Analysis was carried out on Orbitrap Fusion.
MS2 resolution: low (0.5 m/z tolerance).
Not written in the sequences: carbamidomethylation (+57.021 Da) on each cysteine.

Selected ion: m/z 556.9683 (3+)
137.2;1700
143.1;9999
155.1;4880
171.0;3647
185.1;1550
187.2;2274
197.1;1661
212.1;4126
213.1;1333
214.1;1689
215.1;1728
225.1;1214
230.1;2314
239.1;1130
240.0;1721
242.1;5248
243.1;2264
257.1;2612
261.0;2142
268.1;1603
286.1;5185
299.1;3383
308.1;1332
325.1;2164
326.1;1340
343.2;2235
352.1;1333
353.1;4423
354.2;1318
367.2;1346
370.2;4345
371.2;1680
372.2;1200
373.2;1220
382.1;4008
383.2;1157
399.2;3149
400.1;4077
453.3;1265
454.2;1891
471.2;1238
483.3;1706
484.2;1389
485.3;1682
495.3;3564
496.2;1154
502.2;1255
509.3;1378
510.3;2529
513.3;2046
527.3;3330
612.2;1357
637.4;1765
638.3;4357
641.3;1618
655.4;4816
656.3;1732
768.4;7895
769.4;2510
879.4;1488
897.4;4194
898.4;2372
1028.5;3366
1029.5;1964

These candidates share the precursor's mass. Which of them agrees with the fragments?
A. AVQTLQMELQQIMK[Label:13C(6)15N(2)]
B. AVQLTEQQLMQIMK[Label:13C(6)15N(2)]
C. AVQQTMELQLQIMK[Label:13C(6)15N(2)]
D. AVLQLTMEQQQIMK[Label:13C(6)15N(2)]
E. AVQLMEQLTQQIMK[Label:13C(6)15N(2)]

(A)
Series b and y, matched ions: 13 for A, 8 for B, 8 for C, 6 for D and 7 for E.

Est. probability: 99%
Matched peaks: 155.1 y1; 286.1 y2; 399.2 y3; 527.3 y4; 655.4 y5; 768.4 y6; 897.4 y7; 1028.5 y8; 171.0 b2; 299.1 b3; 400.1 b4; 513.3 b5; 641.3 b6; 268.1 y2-H2O; 510.3 y4-NH3; 637.4 y5-H2O; 638.3 y5-NH3; 879.4 y7-H2O; 495.3 b5-H2O; 143.1 a2; 485.3 a5; 382.1 b4-H2O or y3-NH3; 656.3 y5 M+1; 769.4 y6 M+1; 898.4 y7 M+1; 1029.5 y8 M+1